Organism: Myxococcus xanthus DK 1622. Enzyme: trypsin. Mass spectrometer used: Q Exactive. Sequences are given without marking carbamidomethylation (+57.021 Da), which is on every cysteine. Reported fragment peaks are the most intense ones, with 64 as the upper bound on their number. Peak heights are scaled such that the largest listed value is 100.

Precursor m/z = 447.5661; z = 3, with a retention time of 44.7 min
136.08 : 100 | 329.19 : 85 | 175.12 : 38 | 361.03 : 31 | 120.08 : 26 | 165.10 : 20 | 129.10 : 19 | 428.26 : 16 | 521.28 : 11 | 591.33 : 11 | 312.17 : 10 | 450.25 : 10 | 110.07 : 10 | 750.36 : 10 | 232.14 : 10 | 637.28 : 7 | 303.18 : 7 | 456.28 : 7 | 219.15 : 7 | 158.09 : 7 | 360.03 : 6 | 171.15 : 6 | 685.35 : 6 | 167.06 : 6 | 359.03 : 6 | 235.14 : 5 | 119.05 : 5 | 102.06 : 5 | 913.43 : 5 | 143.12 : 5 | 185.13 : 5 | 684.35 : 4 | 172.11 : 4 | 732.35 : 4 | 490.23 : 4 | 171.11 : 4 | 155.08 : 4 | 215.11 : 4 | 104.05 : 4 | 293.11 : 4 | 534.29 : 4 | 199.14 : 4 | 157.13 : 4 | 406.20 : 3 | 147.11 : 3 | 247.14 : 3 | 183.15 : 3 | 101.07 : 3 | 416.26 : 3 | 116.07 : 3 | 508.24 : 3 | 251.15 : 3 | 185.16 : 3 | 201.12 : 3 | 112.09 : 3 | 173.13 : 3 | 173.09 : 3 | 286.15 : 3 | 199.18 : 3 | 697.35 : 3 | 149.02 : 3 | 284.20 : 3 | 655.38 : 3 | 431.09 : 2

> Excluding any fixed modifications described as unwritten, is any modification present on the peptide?
None.

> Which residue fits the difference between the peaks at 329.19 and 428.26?
Gap 99.07: valine (V), residue mass 99.07.

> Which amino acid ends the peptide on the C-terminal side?
The residue is arginine (R).

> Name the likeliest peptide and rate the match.
DTKYELYVPGR
Confidence: very strong
Also possible: -

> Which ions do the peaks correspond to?
imm(E) 102.06, imm(R-NH3) 112.09, imm(Y) 136.08, internal PG 155.08, y(1)-NH3 158.09, y(3)++ 165.10, b(3)++ 173.09, y(1) 175.12, y(2)-NH3 215.11, y(2) 232.14, internal YE 293.11, y(3)-NH3 312.17, y(3) 329.19, internal YEL 406.20, y(4) 428.26, b(4)-H2O 490.23, b(4) 508.24, internal KYEL 534.29, y(5) 591.33, b(5) 637.28, b(6)-H2O 732.35, b(6) 750.36, b(7) 913.43

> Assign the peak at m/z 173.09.
m/z 173.09 is identified as b(3)++, representing the first 3 residues (DTK), charge 2+.

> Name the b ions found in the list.
b3, b4, b5, b6 and b7.